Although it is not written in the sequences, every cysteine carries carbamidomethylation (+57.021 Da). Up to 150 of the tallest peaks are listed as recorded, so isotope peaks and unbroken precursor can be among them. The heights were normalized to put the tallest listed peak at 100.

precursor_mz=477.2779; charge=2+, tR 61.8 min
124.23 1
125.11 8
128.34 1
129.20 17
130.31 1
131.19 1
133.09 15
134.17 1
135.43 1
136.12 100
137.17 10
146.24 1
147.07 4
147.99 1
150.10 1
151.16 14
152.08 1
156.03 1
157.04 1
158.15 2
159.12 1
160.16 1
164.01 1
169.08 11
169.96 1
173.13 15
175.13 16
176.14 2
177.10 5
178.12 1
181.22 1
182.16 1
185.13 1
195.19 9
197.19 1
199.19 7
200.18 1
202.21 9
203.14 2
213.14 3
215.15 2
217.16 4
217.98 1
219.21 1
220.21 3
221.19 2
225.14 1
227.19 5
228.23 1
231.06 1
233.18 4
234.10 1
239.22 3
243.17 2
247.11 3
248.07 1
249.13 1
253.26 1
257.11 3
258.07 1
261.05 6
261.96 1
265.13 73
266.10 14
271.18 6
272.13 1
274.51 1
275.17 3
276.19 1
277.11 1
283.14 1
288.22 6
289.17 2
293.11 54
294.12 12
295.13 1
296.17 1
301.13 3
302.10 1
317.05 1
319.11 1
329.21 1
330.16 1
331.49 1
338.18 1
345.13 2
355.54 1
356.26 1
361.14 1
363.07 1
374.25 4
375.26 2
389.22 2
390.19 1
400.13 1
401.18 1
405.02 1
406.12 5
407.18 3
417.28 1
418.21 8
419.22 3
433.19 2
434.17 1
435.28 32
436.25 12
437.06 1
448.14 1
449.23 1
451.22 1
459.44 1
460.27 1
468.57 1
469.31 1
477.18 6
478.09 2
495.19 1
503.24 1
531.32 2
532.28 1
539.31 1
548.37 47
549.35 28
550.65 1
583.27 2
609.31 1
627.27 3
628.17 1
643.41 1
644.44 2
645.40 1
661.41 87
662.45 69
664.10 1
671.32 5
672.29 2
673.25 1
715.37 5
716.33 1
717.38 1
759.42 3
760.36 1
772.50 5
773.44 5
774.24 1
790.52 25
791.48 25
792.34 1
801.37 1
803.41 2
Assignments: y1-NH3 158.15 | y1 175.13 | a2 265.13 | y2-NH3 271.18 | y2 288.22 | b2 293.11 | b3 406.12 | y3-NH3 418.21 | y3-NH3 isotope 419.22 | y3 435.28 | y3 isotope 436.25 | y4 548.37 | y5 661.41 | y6-H2O 772.50 | y6-NH3 773.44 | y6 790.52
Top candidate: YEIIFLR (99%)
Mods: none
Formula: C47H72N10O11
Theoretical neutral mass: 952.5382 Da
Precursor error: +3.2 ppm
Share of listed intensity explained: 42%
Peptide ends: one end was not made by the enzyme
Residues whose order the peaks leave open: none

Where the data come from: The sample under study is from Sus scrofa domesticus. Sample details: strain: Duroc; material: seminal plasma extracellular vesicles; method: nano-LC C18, Orbitrap Fusion Lumos, positive mode, data-dependent acquisition. The digest was prepared with trypsin. The experiment used HCD for fragmentation. Low-resolution MS/MS; allow 0.5 m/z on fragment masses.